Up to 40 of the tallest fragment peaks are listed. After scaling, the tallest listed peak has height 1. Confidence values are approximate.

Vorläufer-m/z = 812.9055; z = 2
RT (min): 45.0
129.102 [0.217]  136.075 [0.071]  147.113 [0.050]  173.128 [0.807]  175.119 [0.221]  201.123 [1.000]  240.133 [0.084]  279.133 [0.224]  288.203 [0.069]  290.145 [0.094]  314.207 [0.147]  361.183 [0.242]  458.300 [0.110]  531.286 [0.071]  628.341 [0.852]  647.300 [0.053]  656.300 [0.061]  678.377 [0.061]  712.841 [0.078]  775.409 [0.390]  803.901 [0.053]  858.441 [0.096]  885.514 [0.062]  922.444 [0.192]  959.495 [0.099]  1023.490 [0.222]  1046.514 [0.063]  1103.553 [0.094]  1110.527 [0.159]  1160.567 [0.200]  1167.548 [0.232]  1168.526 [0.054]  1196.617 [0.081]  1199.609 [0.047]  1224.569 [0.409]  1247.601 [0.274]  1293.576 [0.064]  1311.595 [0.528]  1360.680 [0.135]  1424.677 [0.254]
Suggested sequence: TVLSGGSTM(+15.99)FPGIADR (prob. 99%)
Formula: C69H113N19O24S
Mass error: +2.3 ppm
Share of listed intensity explained: 85%
Cleavage: one end was not made by the enzyme
Order taken from the database: T1-V2, G12-I13
Ion assignments: 175.119 -> y1 +R; 290.145 -> y2 +D; 361.183 -> y3 +A; 531.286 -> y5 +GI; 628.341 -> y6 +P; 775.409 -> y7 +F; 922.444 -> y8 +M(+15.99); 1023.490 -> y9 +T; 1110.527 -> y10 +S; 1167.548 -> y11 +G; 1224.569 -> y12 +G; 1311.595 -> y13 +S; 656.300 -> y13++; 1424.677 -> y14 +L; 712.841 -> y14++; 201.123 -> b2 +TV; 314.207 -> b3 +L; 858.441 -> y8-CH4SO; 959.495 -> y9-CH4SO; 1103.553 -> y11-CH4SO; 1160.567 -> y12-CH4SO; 1247.601 -> y13-CH4SO; 1293.576 -> y13-H2O; 647.300 -> y13-H2O++; 1360.680 -> y14-CH4SO; 173.128 -> a2; 803.901 -> precursor-H2O++

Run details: Digestion was done with trypsin. Ion dissociation was performed by HCD.